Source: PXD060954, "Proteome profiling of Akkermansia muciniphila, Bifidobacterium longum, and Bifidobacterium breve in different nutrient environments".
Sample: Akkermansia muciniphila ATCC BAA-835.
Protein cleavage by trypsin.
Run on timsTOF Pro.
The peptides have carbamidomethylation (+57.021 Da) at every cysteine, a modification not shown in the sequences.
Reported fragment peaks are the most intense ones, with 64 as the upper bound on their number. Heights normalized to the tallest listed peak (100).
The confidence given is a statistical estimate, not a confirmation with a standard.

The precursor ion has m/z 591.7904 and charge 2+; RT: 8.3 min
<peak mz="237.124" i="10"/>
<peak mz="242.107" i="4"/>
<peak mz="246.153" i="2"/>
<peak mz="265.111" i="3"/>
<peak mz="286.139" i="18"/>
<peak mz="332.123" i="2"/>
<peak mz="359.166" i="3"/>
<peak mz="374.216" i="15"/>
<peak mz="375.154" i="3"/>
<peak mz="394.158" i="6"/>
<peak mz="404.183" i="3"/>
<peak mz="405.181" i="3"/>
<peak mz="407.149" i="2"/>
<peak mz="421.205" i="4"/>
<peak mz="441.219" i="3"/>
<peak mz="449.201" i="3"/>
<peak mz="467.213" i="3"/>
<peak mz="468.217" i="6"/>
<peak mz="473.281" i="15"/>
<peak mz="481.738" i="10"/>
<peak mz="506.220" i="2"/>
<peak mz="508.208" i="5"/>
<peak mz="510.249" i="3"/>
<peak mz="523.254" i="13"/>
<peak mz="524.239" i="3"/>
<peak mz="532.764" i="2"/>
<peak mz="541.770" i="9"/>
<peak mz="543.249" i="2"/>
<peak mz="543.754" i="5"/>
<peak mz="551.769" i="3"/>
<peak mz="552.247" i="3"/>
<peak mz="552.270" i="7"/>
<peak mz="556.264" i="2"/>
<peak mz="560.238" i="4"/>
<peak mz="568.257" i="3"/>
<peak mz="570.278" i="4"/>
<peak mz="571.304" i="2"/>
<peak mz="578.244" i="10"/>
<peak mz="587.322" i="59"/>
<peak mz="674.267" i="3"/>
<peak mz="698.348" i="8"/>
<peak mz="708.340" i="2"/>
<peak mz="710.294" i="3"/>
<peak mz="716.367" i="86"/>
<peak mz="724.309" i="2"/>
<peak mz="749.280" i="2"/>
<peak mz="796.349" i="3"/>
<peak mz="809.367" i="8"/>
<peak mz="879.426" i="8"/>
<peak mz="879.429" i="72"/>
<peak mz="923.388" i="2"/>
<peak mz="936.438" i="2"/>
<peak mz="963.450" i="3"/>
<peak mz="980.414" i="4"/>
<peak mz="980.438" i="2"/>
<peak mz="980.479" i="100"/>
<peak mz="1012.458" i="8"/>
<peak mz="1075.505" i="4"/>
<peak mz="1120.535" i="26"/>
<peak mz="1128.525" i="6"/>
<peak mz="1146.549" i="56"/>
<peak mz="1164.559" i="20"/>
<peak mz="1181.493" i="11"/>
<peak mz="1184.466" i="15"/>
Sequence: TTTYENVQAR
How sure: 0.99
PTMs: none
Formula: C49H79N15O19
Theoretical neutral mass: 1181.5677 Da
Precursor error: -1.2 ppm
Explained intensity: 59%
Bond coverage: 7 of 9
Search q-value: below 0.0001
Protein: Glutamine-dependent NAD(+) synthetase (nadE, B2UPI0)
Location: 439-448
Organism: Akkermansia muciniphila
Assigned peaks: 246.153 y2; 286.139 b3-H2O; 374.216 y3; 394.158 int TYE; 449.201 b4-H2O; 467.213 b4; 473.281 y4; 481.738 y8-H2O^2+; 506.220 int YENV; 578.244 b5-H2O; 587.322 y5; 698.348 y6-H2O; 710.294 b6; 716.367 y6; 809.367 b7; 879.429 y7; 963.450 y8-NH3; 980.479 y8